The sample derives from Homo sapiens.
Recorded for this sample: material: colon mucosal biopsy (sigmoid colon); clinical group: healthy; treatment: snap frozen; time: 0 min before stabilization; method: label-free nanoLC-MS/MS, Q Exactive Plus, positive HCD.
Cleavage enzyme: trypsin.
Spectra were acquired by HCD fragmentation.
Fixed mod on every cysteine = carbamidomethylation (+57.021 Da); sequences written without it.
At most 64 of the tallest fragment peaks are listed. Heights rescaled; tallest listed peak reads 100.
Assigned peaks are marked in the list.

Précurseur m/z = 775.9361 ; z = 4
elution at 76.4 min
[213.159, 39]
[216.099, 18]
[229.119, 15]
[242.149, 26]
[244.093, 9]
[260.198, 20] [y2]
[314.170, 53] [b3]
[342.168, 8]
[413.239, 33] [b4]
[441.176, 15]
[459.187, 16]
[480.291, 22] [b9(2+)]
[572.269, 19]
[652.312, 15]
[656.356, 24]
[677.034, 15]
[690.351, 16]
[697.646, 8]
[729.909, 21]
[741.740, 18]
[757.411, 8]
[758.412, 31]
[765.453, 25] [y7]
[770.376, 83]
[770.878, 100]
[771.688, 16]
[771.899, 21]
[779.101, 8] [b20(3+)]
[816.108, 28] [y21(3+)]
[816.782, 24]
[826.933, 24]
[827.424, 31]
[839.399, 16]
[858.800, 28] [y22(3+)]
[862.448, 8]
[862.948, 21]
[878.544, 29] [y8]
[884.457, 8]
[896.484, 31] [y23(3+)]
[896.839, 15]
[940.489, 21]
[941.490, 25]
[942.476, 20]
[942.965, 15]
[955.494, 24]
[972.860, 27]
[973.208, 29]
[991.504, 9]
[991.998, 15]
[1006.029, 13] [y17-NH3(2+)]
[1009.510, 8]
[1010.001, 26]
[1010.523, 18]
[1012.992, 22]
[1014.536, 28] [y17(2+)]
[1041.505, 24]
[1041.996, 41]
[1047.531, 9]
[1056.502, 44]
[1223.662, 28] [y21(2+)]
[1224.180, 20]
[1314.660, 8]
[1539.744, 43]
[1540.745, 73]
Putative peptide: ALEVIKPAHILQEKEEQHQLAVTAYLK with an M+1 precursor [very likely]
Chemical formula: C141H231N37O41; Calculated mass: 3098.7128 Da; Intensity explained: 22%; Bonds covered: 9 of 26; Source protein: Eukaryotic translation initiation factor 3 subunit A (EIF3A, Q14152); Position in protein: 533-559; Order not shown by the fragments: A1-E3, P7-H9, L11-Q19, A21-Y25, L26-K27